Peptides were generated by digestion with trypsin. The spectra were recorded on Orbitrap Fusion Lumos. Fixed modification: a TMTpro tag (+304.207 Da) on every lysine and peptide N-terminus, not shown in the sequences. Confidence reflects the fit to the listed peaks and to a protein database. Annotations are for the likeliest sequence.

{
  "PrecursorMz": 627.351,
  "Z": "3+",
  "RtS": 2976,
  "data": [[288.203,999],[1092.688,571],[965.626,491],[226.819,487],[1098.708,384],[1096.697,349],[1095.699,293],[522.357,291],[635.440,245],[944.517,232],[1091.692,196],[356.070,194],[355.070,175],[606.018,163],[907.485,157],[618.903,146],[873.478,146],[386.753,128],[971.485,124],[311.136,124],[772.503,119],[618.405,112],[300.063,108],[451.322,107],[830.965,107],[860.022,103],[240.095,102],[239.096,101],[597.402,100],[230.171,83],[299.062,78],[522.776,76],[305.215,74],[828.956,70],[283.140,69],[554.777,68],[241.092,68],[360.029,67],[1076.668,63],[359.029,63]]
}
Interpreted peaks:
mz,ion
451.322,y1
522.357,y2
635.440,y3
772.503,y4
386.753,y4++
971.485,b6
554.777,b7++
907.485,b6-CH4SO
606.018,prec-CH4SO+++
305.215,whole tag
Match: M[Oxidation]GSEVFHHLAK - 99%
Modifications: oxidation on M1
Intensity explained: 19%
Backbone bonds with an ion: 5 of 10
Order taken from the database: M1-F6